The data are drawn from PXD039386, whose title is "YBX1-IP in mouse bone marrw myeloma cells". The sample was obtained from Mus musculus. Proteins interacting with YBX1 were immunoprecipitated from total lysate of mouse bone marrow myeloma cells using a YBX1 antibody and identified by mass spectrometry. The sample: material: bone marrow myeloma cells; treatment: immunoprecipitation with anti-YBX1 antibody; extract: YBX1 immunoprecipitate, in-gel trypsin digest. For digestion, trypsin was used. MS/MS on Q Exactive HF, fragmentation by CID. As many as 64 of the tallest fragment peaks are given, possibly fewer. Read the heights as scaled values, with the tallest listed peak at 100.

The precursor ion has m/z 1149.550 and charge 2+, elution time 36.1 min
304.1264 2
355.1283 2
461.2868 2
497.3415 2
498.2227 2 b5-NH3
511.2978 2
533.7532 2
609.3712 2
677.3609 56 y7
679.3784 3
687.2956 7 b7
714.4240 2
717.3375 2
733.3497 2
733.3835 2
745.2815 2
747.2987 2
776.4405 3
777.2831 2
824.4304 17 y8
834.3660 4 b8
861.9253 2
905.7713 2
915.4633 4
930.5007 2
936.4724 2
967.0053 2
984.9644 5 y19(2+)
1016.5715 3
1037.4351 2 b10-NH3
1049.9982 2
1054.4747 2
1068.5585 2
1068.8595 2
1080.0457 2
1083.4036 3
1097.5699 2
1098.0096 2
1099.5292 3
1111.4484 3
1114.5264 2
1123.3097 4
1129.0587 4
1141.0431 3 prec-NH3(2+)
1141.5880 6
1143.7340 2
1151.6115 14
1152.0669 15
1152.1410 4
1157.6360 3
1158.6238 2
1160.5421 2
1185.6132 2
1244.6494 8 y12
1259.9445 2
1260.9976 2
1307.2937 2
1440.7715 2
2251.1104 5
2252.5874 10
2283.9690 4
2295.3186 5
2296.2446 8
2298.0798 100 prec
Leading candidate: LSEQGGDFGYSGYLFPGYGVGK
Estimated confidence: 90%
Chemical formula: C107H148N24O33 | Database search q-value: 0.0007 | From protein: Mex3 RNA binding family member A (Mex3a, G3UYU0) | Residues: 356-377 | Organism: Mus musculus